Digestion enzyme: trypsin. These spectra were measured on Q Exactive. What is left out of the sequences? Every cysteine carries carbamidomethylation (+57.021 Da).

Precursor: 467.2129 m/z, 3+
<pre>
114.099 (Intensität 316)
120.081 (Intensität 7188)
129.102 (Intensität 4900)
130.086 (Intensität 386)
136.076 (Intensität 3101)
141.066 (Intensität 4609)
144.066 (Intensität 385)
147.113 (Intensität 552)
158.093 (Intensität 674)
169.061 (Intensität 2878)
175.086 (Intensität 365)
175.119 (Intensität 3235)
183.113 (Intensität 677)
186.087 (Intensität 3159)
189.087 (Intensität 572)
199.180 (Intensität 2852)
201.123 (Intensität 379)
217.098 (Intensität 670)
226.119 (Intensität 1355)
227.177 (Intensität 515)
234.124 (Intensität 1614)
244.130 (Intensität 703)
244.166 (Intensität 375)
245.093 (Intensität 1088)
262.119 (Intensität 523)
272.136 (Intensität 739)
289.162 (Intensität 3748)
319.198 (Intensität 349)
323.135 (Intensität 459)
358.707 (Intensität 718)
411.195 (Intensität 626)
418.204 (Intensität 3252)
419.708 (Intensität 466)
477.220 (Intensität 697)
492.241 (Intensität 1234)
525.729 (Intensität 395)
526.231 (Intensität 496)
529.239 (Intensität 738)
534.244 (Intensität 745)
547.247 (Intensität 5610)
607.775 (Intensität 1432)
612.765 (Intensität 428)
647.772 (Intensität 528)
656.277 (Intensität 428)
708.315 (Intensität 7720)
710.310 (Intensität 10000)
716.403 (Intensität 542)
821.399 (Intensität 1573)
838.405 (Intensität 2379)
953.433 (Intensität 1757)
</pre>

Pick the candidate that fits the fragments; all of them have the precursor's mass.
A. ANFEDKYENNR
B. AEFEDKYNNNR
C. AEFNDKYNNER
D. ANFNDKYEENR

Chosen: D (ANFNDKYEENR).

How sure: 0.99
Annotated peaks: 710.310 y5 | 120.081 imm F | 547.247 y4 | 289.162 y2 | 418.204 y3 | 175.119 y1 | 186.087 b2 | 136.076 imm Y | 169.061 b2-NH3 | 838.405 y6 | 953.433 y7 | 234.124 NF-CO internal | 607.775 y9²⁺ | 534.244 y8²⁺ | 272.136 y2-NH3 | 529.239 y4-H2O | 244.130 DK internal | 477.220 y7²⁺ | 158.093 a2 | 411.195 y6-NH3²⁺ | 262.119 NF internal | 526.231 y8-NH3²⁺ M+1 | 419.708 y6²⁺ | 656.277 y10-NH3²⁺ | 525.729 y8-NH3²⁺